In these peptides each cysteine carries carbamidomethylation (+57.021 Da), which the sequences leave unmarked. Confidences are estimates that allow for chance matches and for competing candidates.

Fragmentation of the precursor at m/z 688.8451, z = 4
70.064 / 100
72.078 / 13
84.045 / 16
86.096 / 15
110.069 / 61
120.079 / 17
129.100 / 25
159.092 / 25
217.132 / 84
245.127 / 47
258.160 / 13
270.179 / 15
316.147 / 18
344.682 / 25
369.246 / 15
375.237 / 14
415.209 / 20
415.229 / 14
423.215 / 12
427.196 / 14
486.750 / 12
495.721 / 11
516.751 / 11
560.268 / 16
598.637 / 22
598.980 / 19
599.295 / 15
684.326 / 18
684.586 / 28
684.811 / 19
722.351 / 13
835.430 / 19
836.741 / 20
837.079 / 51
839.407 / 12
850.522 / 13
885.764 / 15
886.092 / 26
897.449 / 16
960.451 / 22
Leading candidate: PFSLDVWDPFKDFSVHFPSELSR, moderate
Assigned peaks: [(70.064, "imm(P)"), (217.132, "a2"), (110.069, "imm(H)"), (837.079, "y21+++ isotope"), (245.127, "b2"), (684.586, "precursor-NH3++++"), (886.092, "y22+++ isotope"), (344.682, "y6++"), (159.092, "imm(W)"), (960.451, "b8"), (836.741, "y21+++"), (835.430, "y7"), (684.326, "precursor-H2O++++"), (316.147, "internal-SLD"), (120.079, "imm(F)"), (560.268, "b5"), (84.045, "imm(E-H2O)"), (885.764, "y22+++"), (86.096, "imm(L/I)"), (375.237, "y3"), (72.078, "imm(V)"), (722.351, "internal-PFKDFS"), (486.750, "y8++"), (839.407, "y14-H2O++")]

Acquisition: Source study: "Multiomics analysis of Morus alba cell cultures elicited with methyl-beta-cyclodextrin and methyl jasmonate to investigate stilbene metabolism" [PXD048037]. The sample under study is from Morus alba. Sample details: material: suspension culture cells; extract: total protein, phenol extraction, tryptic digest; time: 72 h. The protease here was trypsin. Spectra were recorded on 6550 iFunnel Q-TOF LC/MS using CID fragmentation.